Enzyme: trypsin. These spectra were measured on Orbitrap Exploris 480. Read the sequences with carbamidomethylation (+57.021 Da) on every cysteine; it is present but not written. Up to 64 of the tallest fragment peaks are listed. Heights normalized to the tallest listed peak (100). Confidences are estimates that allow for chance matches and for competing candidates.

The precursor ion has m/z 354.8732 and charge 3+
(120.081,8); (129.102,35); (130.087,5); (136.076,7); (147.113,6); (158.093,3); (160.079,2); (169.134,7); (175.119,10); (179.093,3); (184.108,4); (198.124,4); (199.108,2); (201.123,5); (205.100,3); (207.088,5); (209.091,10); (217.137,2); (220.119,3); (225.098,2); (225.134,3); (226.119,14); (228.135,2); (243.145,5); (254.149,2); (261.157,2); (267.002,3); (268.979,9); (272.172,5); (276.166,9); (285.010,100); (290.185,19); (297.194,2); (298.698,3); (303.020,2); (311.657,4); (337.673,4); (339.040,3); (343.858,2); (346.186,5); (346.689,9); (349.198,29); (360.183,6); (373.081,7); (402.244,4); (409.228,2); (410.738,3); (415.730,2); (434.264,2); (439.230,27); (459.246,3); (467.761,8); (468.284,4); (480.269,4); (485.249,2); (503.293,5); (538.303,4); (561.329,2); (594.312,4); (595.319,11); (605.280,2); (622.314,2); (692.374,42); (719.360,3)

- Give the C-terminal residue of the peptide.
  Arginine, written R.

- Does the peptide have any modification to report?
  No.

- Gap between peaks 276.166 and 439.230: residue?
  Difference 163.064, in line with tyrosine (Y) (residue mass 163.063).

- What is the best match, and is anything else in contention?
  KNKPGVYTR 99%

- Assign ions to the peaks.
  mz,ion
136.076,Imm-Y
158.093,y1-NH3
175.119,y1
220.119,y3++
225.134,b2-H2O
226.119,b2-NH3
243.145,b2
254.149,int(PGV)
276.166,y2
346.689,y6++
349.198,precursor-NH3+++
410.738,y7++
439.230,y3
459.246,y8-NH3++
467.761,y8++
538.303,y4
595.319,y5
692.374,y6

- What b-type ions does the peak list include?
  b2.